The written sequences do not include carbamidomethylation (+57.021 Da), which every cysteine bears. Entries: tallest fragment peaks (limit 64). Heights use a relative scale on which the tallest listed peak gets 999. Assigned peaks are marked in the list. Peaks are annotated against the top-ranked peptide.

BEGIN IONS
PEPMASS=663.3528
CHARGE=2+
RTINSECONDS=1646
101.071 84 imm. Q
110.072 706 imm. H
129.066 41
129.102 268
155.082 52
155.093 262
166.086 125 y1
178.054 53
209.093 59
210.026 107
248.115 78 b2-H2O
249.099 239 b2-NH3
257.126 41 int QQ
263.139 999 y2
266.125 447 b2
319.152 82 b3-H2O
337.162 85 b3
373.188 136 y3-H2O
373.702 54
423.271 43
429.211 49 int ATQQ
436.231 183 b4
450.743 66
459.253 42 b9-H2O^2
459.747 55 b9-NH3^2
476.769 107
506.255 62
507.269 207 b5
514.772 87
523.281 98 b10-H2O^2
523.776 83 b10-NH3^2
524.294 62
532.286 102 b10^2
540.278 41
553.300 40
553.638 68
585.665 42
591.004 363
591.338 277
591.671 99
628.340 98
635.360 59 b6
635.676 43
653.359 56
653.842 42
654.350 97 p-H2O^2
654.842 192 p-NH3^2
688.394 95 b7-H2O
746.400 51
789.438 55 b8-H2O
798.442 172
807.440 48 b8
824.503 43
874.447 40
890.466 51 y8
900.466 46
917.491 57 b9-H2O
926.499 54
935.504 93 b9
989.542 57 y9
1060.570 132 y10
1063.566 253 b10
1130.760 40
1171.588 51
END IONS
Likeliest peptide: HQAVAKATQQPF [0.99]
Modifications: none; Molecular formula: C59H92N18O17; Monoisotopic mass: 1324.6888 Da; Precursor mass error: +1.7 ppm; Matched intensity: 63%; Cleavages seen: 9 of 11; Precursor neutral mass: 1324.691 Da; Stretches of unproven order: H1-Q2, A7-T8

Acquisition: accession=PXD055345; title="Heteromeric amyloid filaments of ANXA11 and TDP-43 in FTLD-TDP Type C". The sample material stems from Homo sapiens. The sample: material: prefrontal cortex, sarkosyl-insoluble filament extract; clinical group: FTLD-TDP type C; extract: sarkosyl-insoluble, chymotrypsin digest; fraction: 3. The sample was digested using chymotrypsin. Precursors were fragmented using HCD; instrument: Q Exactive Plus.